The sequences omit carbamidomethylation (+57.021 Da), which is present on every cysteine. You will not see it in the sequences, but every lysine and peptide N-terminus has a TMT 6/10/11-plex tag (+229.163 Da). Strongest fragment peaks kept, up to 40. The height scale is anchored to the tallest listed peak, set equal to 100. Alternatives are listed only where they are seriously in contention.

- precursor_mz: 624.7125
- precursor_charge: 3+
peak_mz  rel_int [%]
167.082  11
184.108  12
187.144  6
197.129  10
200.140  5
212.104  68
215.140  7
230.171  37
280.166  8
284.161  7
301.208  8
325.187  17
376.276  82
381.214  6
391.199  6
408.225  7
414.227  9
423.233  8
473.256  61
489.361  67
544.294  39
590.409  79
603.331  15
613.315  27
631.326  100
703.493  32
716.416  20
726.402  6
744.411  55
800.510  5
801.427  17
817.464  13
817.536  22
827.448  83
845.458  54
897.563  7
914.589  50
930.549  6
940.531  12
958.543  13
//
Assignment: AGN(+0.98)ASLTLPNLTLK, secure
Modified residues: deamidation on N3
Monoisotopic mass: 1871.1134 Da
Error: +1.2 ppm
Share of listed intensity explained: 92%
Precursor neutral mass: 1871.116 Da
Order not shown by the fragments: G2-N3
Marked peaks: y1 at 376.28, y2 at 489.36, y3 at 590.41, y4 at 703.49, y5 at 817.54, y6 at 914.59, b1 at 301.21, b3 at 473.26, b4 at 544.29, b5 at 631.33, b6 at 744.41, b7 at 845.46, b8 at 958.54, y5-NH3 at 800.51, y6-NH3 at 897.56, b5-H2O at 613.32, b6-H2O at 726.40, b7-H2O at 827.45, b8-H2O at 940.53, a5 at 603.33, a6 at 716.42, a7 at 817.46, a8 at 930.55, PN-CO internal at 184.11, LT-CO internal at 187.14, LT-H2O internal at 197.13, PN internal at 212.10, LT internal at 215.14, LPN internal at 325.19, cleaved tag at 230.17

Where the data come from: Sampled organism(s): Mus musculus. Islet proteins digested, TMT labeled, sequential TiO2 enrichment of phosphopeptides and formerly sialylated N-linked glycopeptides; LC-MS/MS on Orbitrap Fusion Lumos and Q Exactive HF. Recorded for this sample: strain: C57BL/6J; material: pancreatic islets.